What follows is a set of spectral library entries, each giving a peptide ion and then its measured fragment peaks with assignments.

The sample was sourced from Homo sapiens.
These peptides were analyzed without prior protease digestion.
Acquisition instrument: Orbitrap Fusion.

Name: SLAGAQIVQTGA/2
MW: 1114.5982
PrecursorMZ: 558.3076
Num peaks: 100
84.04 78 imm Q-NH3
84.08 31
86.10 245 imm L/I
87.06 23
90.06 92 y1
101.07 117 imm Q
110.07 36
120.08 39
129.07 46 y2-H2O
129.10 67
136.08 259
138.06 32
143.12 32
145.10 20
147.08 257 y2
155.08 34
157.14 22 int LA-CO
159.08 150 int TG
173.09 33
173.13 425 a2
173.49 58
185.09 21
185.13 31 int LA
185.17 30
195.08 31
200.10 52 int AQ
201.12 239 b2
212.10 36
228.14 45 int VQ
230.12 41 y3-H2O
242.15 38 int QI
248.13 343 y3
254.15 19 b3-H2O
257.13 53 int GAQ
272.16 49 b3
287.14 32 int QTG
311.17 51 b4-H2O
312.84 18
313.19 22 int AQI
318.15 64
325.19 25
328.16 64 int AGAQ
329.18 37 b4
340.16 40
341.15 36
341.22 35 int QIV
354.22 20
358.14 40
358.18 65 y4-H2O
359.16 21 y4-NH3
370.21 35 int GAQI
372.23 33 a5
376.19 246 y4
382.21 82 b5-H2O
390.68 50
396.23 31
400.22 87 b5
440.22 29
441.25 43
455.19 50
457.24 46 y5-H2O
469.28 27 int QIVQ
475.26 222 y5
510.27 62 b6-H2O
513.79 39
528.28 168 b6
540.32 39
545.90 24
556.24 24
568.27 96
570.22 22
588.34 140 y6
596.01 54
619.56 23
623.36 116 b7-H2O
641.37 325 b7
667.27 26
683.30 63
698.39 50 y7-H2O
716.40 124 y7
722.43 67 b8-H2O
740.44 326 b8
769.42 28 y8-H2O
780.36 456
826.45 46 y9-H2O
850.48 47 b9-H2O
851.47 32 b9-NH3
868.50 343 b9
897.39 36
897.48 50 y10-H2O
900.02 25
915.49 51 y10
943.42 309
951.53 38 b10-H2O
969.55 288 b10
1008.56 346 b11-H2O
1097.50 80
1097.60 523
1115.50 999
1115.61 310 precursor
Match confidence: near certain, 99%

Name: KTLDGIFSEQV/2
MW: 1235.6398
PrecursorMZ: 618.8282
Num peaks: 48
101.07 20 imm Q
102.05 18 imm E
118.09 19 y1
120.08 31 imm F
129.10 21
136.08 27
173.13 26
173.48 10
183.11 22
189.09 12
199.07 10
201.12 11
217.08 19
228.13 54 y2-H2O
229.12 53 y2-NH3
240.10 19
246.14 39 y2
286.14 11 int LDG
295.16 21
340.15 15
345.14 16 int SEQ
358.16 12 y3-NH3
458.26 29 b4
462.22 14 y4
492.21 13 int FSEQ
515.28 13 b5
532.30 12
600.37 20 a6
609.29 43 y5
628.37 138 b6
747.44 17 a7
757.42 19 b7-H2O
775.44 116 b7
828.46 17
844.46 43 b8-H2O
862.47 66 b8
940.54 15
941.55 57
973.50 37 b9-H2O
991.51 142 b9
1008.53 41
1091.58 17 a10
1101.56 32 b10-H2O
1104.62 41
1119.57 264 b10
1200.61 11
1218.63 87
1236.65 999 precursor
Match confidence: near certain, 99%